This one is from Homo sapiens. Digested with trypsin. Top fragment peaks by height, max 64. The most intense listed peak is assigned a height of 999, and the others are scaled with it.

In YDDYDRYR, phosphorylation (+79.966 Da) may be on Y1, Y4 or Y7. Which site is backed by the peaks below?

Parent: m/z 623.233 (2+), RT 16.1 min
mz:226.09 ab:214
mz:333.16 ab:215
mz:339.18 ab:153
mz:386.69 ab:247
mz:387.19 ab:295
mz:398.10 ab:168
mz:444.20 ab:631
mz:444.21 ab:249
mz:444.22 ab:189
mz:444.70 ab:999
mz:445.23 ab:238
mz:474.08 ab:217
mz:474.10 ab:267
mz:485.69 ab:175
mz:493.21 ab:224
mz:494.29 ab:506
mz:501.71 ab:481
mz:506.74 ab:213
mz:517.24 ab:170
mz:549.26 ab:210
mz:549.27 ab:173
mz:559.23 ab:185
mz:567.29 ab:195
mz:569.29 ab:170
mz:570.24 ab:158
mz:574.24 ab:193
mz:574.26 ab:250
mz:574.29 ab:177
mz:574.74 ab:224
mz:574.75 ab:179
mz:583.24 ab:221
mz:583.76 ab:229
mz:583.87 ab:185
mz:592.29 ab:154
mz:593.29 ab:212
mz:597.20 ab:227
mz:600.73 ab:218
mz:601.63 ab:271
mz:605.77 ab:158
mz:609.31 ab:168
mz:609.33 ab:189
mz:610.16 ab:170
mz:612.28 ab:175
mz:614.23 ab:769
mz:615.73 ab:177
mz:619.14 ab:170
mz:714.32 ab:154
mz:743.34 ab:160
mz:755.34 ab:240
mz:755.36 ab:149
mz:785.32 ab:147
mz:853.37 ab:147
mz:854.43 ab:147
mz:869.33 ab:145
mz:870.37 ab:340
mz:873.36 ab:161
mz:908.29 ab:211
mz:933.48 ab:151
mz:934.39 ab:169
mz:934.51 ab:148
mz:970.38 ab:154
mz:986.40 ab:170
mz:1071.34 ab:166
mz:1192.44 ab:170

Result: site Y1, Y[Phospho]DDYDRYR. A modification at Y1 accounts for y6++ at 444.20, b3 at 474.10 and y7++ at 501.71, whereas one at Y4 does not. Ion evidence (y6++ at 444.20, y3 at 494.29 and y7++ at 501.71) fits Y1, not Y7.

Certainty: 0.99
What each peak is: y5++ (386.69) | y6++ (444.20) | b3 (474.10) | y3 (494.29) | y7++ (501.71) | parent-H3PO4++ (574.24) | parent-H3PO4++ isotope (574.74) | y4-NH3 (592.29) | y4 (609.31) | parent-H2O++ (614.23) | b4-H2O (619.14) | y5-NH3 (755.34) | y6-NH3 (870.37) | b6 (908.29) | b7 (1071.34)